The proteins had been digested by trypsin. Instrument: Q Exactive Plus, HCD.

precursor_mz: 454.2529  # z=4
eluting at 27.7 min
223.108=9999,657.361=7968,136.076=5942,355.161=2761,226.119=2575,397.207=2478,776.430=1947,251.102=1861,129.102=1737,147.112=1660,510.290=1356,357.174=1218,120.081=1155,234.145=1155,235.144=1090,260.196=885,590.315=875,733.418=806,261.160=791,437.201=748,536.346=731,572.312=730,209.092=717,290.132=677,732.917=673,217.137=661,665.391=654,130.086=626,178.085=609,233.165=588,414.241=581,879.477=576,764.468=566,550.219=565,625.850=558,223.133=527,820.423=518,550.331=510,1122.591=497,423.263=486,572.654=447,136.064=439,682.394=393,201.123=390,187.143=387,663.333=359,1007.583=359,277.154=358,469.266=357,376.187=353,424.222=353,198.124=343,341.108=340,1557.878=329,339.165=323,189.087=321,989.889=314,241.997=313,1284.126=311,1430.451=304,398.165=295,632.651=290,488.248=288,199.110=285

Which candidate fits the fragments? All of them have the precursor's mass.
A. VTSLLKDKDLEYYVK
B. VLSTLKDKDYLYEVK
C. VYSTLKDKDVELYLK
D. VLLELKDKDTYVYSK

Answer C: VYSTLKDKDVELYLK.

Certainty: 99%
Peak labels: 136.076 imm. Y | 776.430 y13++ | 129.102 y1-H2O | 147.112 y1 | 235.144 a2 | 260.196 y2 | 733.418 y12++ isotope | 536.346 y4 | 572.312 y14+++ | 732.917 y12++ | 665.391 y5 | 130.086 y1-NH3 | 879.477 y7 | 764.468 y6 | 625.850 y10++ | 1122.591 y9 | 423.263 y3 | 682.394 y11++ | 1007.583 y8